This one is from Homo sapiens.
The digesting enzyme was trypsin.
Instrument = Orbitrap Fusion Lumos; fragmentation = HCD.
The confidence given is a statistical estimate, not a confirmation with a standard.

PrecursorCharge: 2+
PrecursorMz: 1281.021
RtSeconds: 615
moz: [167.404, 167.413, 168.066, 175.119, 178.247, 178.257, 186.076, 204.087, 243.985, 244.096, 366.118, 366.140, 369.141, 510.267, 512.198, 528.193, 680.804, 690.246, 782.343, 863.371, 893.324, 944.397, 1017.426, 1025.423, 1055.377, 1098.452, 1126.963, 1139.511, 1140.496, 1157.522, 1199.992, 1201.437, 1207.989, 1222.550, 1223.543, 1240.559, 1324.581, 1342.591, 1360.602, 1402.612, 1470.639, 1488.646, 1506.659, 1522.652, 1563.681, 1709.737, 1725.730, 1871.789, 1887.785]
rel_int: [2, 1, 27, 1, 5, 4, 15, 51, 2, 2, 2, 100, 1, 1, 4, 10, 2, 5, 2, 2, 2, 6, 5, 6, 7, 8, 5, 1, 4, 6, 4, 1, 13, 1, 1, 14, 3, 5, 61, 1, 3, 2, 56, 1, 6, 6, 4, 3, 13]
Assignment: EEQYNSTFR plus an N-glycan near 1388 Da; its composition is open
Match confidence: high
Precursor neutral mass: 2560.027 Da
Marked peaks:
ion	m/z
ox HexHexNAc	366.140
ox HexNAc	204.087
ox HexNAc-2H2O	168.066
ox HexNAc-H2O	186.076
ox Hex2HexNAc	528.193
Y2+Fuc	1725.730
ox HexHexNAcFuc	512.198
Y2+Fuc^2	863.371
b3-18	369.141
y1	175.119
Y1+Fuc	1522.652
y4	510.267